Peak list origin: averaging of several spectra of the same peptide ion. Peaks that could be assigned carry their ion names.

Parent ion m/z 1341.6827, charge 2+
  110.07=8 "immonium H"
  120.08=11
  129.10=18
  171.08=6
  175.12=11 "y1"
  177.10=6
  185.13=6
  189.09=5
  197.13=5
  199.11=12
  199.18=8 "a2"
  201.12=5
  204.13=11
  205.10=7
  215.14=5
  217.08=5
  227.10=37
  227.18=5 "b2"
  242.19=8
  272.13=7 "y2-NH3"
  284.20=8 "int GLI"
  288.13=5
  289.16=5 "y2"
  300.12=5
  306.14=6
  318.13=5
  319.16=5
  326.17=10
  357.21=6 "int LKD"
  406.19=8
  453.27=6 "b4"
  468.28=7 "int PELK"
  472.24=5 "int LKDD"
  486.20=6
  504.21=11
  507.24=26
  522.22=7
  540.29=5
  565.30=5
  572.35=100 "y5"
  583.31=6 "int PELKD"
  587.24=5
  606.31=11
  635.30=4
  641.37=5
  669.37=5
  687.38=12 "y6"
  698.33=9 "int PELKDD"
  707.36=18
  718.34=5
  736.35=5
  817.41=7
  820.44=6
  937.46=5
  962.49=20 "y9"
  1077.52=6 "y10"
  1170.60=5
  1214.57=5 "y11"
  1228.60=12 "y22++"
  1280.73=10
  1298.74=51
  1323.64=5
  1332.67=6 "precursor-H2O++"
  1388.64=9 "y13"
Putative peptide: ILPELKDDKEISSHDSSTN[Deamidated]GLINR
Estimated confidence: highly likely
Modified residues: deamidation on N19
Chemical formula: C113H188N32O43
Intensity explained: 39%
Cleavages seen: 10 of 23

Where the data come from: Species sampled: Escherichia coli. The fragmentation method was HCD.